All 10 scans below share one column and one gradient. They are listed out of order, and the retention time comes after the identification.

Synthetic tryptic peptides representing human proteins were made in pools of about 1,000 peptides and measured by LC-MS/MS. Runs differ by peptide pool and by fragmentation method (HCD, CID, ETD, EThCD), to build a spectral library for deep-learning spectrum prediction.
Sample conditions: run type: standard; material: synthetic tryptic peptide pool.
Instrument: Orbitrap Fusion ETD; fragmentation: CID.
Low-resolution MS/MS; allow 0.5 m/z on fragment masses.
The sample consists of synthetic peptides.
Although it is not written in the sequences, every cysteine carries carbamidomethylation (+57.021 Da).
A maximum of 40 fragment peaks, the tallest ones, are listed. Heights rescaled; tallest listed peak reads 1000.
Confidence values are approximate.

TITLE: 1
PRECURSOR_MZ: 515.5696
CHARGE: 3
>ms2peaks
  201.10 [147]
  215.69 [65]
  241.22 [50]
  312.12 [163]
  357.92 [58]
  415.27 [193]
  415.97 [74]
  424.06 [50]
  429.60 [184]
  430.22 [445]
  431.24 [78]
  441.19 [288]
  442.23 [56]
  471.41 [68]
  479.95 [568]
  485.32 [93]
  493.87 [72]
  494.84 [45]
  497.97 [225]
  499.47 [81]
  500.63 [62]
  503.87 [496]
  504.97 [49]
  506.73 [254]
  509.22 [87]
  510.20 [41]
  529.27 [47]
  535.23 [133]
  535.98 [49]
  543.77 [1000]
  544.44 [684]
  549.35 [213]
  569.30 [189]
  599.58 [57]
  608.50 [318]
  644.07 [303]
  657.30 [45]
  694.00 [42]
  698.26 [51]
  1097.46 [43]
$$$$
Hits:
- EEAEGAEDRQPASR [high]
Peaks accounted for: {"543.77": "y(10)++", "479.95": "y(8)++", "430.22": "y(4)", "608.50": "y(11)++", "644.07": "y(12)++", "441.19": "b(4)-H2O", "506.73": "y(9)-NH3++ or y(9)-H2O++", "549.35": "b(10)-H2O++", "415.27": "y(7)++", "569.30": "b(6)-H2O", "429.60": "y(12)+++", "312.12": "b(3)-H2O", "535.23": "y(10)-NH3++ or y(10)-H2O++", "485.32": "b(9)-H2O++", "431.24": "y(4) isotope", "215.69": "y(4)++", "357.92": "y(6)++", "442.23": "b(4)-H2O isotope", "698.26": "b(7)-H2O", "241.22": "b(2)-H2O", "1097.46": "b(10)-H2O"}
Retention time: 10.9 min

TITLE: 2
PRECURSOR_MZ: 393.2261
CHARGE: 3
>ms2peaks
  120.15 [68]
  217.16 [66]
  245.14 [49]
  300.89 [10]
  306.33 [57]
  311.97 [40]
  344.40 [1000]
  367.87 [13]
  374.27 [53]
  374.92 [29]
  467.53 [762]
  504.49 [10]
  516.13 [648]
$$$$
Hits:
- FPWFRLVGR [high]
Peaks accounted for: {"344.40": "y(8)+++", "467.53": "y(7)++", "516.13": "y(8)++", "217.16": "a(2)", "374.27": "y(6)++", "245.14": "b(2)", "311.97": "y(7)+++"}
Retention time: 47.0 min

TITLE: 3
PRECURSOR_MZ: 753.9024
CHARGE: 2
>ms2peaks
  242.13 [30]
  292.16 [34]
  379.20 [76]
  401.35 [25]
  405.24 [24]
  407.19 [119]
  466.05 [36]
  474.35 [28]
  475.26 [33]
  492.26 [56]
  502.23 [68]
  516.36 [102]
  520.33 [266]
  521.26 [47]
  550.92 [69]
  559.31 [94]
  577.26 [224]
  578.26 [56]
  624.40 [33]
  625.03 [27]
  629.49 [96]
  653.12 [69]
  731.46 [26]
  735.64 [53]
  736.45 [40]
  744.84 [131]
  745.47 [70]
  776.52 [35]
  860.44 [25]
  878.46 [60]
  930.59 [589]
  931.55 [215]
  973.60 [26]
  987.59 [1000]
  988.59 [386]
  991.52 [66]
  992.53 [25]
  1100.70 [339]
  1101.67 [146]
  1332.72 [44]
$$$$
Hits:
- DSGFLGPGFIDLLR [high]
Peaks accounted for: {"987.59": "y(9)", "930.59": "y(8)", "988.59": "y(9) isotope", "1100.70": "y(10)", "520.33": "b(5)", "577.26": "b(6)", "931.55": "y(8) isotope", "1101.67": "y(10) isotope", "744.84": "p-H2O++", "407.19": "b(4)", "516.36": "y(4)", "629.49": "y(5)", "559.31": "b(6)-H2O", "379.20": "a(4)", "550.92": "y(10)++", "653.12": "y(12)++", "502.23": "b(5)-H2O", "991.52": "b(10)", "878.46": "b(9)", "578.26": "b(6) isotope", "492.26": "a(5)", "521.26": "b(5) isotope", "1332.72": "b(13)", "466.05": "y(8)++", "776.52": "y(6)", "624.40": "y(11)++", "242.13": "b(3)-H2O", "973.60": "b(10)-H2O", "731.46": "b(8)", "992.53": "b(10) isotope", "401.35": "y(3)", "860.44": "b(9)-H2O"}
Retention time: 59.8 min

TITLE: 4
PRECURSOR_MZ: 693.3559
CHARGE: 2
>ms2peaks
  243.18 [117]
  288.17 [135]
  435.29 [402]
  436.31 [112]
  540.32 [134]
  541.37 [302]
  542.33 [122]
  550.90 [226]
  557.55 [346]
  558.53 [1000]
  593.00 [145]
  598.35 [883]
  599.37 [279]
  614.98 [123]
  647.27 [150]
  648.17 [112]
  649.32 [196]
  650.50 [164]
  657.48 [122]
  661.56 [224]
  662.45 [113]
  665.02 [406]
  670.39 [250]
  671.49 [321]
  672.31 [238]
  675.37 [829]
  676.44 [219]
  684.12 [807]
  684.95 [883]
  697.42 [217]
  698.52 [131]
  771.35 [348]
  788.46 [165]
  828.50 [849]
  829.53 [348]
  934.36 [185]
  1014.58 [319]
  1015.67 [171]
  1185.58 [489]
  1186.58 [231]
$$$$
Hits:
- SLGNWMVYFLR [high]
Peaks accounted for: {"598.35": "y(4)", "828.50": "y(6)", "684.12": "p-H2O++", "1185.58": "y(9)", "435.29": "y(3)", "771.35": "b(7)-NH3", "829.53": "y(6) isotope", "1014.58": "y(7)", "599.37": "y(4) isotope", "1186.58": "y(9) isotope", "697.42": "y(5)", "934.36": "b(8)-NH3", "1015.67": "y(7) isotope", "788.46": "b(7)", "288.17": "y(2)", "540.32": "b(5)-H2O", "436.31": "y(3) isotope"}
Retention time: 59.5 min

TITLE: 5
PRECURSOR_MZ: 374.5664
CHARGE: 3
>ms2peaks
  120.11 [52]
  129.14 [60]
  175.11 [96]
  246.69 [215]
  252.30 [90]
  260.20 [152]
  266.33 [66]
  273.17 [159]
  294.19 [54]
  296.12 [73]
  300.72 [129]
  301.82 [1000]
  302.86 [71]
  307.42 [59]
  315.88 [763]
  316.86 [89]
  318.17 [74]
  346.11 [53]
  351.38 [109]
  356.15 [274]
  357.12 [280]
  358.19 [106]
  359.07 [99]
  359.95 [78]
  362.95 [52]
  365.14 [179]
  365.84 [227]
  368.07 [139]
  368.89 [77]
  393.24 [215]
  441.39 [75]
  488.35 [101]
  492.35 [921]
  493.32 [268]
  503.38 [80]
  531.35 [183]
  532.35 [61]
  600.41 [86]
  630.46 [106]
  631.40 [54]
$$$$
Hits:
- IRNFVVVFK [high]
Peaks accounted for: {"492.35": "y(4)", "315.88": "b(5)++", "356.15": "a(3) or b(6)-H2O++", "493.32": "y(4) isotope", "393.24": "y(3)", "246.69": "y(4)++", "531.35": "b(4)", "365.14": "b(6)++", "630.46": "b(5)", "488.35": "b(8)++", "252.30": "b(2)-H2O", "266.33": "b(4)++", "532.35": "b(4) isotope", "129.14": "y(1)-H2O", "631.40": "b(5) isotope", "294.19": "y(2)", "120.11": "immonium F"}
Retention time: 37.6 min

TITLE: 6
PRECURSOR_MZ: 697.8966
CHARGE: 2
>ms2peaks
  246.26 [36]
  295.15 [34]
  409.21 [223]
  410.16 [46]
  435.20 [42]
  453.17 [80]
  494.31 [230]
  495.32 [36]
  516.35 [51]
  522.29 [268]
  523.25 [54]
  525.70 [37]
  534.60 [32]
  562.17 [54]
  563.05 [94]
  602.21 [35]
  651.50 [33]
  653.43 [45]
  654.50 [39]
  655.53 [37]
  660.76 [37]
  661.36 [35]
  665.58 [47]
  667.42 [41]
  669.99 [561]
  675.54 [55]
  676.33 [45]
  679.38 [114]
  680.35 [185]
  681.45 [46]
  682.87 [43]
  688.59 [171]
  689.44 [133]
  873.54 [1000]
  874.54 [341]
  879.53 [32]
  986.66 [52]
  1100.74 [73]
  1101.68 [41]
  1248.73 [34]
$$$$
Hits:
- FFNIPFLQLQK [high]
Peaks accounted for: {"873.54": "y(7)", "874.54": "y(7) isotope", "522.29": "b(4)", "494.31": "a(4)", "409.21": "b(3)", "688.59": "p-H2O++", "1100.74": "y(9)", "523.25": "b(4) isotope", "986.66": "y(8)", "516.35": "y(4)", "410.16": "b(3) isotope", "1101.68": "y(9) isotope", "1248.73": "b(10)", "295.15": "b(2)", "879.53": "b(7)"}
Retention time: 58.0 min

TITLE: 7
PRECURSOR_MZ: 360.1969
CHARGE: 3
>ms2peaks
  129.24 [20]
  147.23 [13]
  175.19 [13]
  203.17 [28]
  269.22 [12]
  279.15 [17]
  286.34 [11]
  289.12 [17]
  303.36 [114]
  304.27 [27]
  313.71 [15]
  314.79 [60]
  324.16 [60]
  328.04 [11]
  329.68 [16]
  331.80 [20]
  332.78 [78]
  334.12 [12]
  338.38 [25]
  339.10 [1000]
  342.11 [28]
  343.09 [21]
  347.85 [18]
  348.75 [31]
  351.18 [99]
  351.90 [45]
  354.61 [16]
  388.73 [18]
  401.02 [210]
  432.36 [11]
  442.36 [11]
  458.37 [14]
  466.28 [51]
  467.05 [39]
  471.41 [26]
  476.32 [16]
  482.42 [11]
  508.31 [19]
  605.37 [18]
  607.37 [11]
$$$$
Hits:
- M[Oxidation]MVRLEVGK [fairly high]
- MM[Oxidation]VRLEVGK [very low]
Same sequence; the site is what is uncertain.
Peaks accounted for, assuming the first: {"401.02": "y(7)++", "303.36": "y(3)", "351.18": "y(6)++", "324.16": "b(5)++", "466.28": "y(8)++"}
Retention time: 25.6 min

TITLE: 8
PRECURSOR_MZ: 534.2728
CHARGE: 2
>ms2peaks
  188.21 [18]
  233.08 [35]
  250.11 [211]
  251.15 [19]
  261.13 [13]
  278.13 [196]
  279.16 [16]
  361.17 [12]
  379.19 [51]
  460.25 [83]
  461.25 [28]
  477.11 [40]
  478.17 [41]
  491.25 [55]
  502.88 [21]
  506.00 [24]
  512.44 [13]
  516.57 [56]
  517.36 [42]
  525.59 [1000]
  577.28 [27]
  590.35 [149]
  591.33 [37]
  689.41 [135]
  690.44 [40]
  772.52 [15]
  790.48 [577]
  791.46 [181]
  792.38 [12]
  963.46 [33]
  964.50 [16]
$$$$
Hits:
- NYTVVNTEK [high]
Peaks accounted for: {"525.59": "p-H2O++", "790.48": "y(7)", "250.11": "a(2)", "278.13": "b(2)", "791.46": "y(7) isotope", "590.35": "y(5)", "689.41": "y(6)", "460.25": "b(4)-H2O", "491.25": "y(4)", "379.19": "b(3)", "478.17": "b(4)", "690.44": "y(6) isotope", "591.33": "y(5) isotope", "577.28": "b(5)", "261.13": "b(2)-NH3", "792.38": "b(7)", "361.17": "b(3)-H2O"}
Retention time: 19.4 min

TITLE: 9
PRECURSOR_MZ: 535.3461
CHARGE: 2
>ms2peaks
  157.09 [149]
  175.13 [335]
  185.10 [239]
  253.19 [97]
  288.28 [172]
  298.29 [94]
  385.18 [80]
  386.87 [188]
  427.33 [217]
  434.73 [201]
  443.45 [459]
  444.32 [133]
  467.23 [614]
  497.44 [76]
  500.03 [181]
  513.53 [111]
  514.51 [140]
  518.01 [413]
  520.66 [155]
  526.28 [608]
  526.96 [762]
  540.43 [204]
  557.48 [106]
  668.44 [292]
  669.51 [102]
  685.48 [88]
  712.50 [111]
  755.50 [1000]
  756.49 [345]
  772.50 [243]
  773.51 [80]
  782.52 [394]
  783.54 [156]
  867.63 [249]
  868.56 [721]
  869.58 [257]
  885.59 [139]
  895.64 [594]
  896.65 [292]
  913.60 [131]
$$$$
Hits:
- ALLSQLRIR [high]
Peaks accounted for: {"755.50": "y(6)-NH3", "868.56": "y(7)-NH3", "526.28": "p-H2O++", "895.64": "b(8)", "443.45": "y(7)++", "782.52": "b(7)", "756.49": "y(6)-NH3 isotope", "175.13": "y(1)", "668.44": "y(5)-NH3", "896.65": "b(8) isotope", "869.58": "y(7)-NH3 isotope", "867.63": "a(8) or y(7)-H2O", "772.50": "y(6)", "185.10": "b(2)", "427.33": "y(3)-NH3", "540.43": "y(4)-NH3", "386.87": "y(6)++", "500.03": "y(8)++", "288.28": "y(2)", "783.54": "b(7) isotope", "157.09": "y(1)-H2O or a(2)", "885.59": "y(7)", "444.32": "y(3)", "557.48": "y(4)", "669.51": "y(5)-NH3 isotope", "298.29": "b(3)", "685.48": "y(5)", "385.18": "b(4)", "773.51": "y(6) isotope"}
Retention time: 35.6 min

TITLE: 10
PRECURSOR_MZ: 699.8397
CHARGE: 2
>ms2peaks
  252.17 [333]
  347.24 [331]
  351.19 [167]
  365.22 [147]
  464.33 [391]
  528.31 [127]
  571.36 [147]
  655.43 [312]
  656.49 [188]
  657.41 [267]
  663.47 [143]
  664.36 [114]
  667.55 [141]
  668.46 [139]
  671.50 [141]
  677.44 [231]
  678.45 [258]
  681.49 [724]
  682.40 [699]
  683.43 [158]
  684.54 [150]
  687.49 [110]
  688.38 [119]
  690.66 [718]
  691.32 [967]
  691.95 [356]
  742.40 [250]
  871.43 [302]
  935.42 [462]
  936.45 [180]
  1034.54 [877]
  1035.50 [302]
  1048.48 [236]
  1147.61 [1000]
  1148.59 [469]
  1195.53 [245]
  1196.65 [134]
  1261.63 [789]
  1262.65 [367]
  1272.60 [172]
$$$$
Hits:
- HNLYEYDLFGK [high]
Peaks accounted for: {"1147.61": "y(9)", "691.32": "p-H2O++", "1034.54": "y(8)", "1261.63": "y(10)", "1148.59": "y(9) isotope", "935.42": "b(7)", "464.33": "y(4)", "1262.65": "y(10) isotope", "252.17": "b(2)", "347.24": "b(3)-H2O", "1035.50": "y(8) isotope", "871.43": "y(7)", "657.41": "b(5)", "742.40": "y(6)", "1195.53": "b(9)", "1048.48": "b(8)", "936.45": "b(7) isotope", "351.19": "y(3)", "365.22": "b(3)", "1196.65": "b(9) isotope", "528.31": "b(4)"}
Retention time: 39.0 min